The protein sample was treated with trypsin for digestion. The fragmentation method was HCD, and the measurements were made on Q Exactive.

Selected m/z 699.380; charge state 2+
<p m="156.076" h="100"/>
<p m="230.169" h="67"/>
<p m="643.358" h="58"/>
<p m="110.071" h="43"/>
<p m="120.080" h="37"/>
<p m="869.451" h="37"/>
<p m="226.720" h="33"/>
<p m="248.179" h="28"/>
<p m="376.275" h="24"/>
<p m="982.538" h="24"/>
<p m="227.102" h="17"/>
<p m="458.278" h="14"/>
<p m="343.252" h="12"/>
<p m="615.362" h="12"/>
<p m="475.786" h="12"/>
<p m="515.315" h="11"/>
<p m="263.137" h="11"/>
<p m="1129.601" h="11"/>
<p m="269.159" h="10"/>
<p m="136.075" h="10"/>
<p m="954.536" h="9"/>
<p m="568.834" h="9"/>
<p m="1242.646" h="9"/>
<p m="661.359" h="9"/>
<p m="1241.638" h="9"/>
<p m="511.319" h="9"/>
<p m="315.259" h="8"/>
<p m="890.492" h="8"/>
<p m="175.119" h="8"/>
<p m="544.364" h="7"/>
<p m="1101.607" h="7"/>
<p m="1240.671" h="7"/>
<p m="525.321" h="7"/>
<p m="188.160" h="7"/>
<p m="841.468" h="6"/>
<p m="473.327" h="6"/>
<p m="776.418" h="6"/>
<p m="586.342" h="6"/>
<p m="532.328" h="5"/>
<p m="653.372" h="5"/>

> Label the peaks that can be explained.
110.071 immonium H; 120.080 immonium F; 156.076 y1; 227.102 internal PE; 230.169 cleaved tag; 269.159 y2; 315.259 a1; 343.252 b1; 458.278 b2; 615.362 a4; 643.358 b4; 841.468 a6; 869.451 b6; 954.536 a7; 982.538 b7; 1101.607 a8; 1129.601 b8

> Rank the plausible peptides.
#1 [+229.1629]-LDGQPELFIH - 0.99

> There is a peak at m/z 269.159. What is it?
It is y2 at m/z 269.159: the last 2 residues (IH), charge 1+.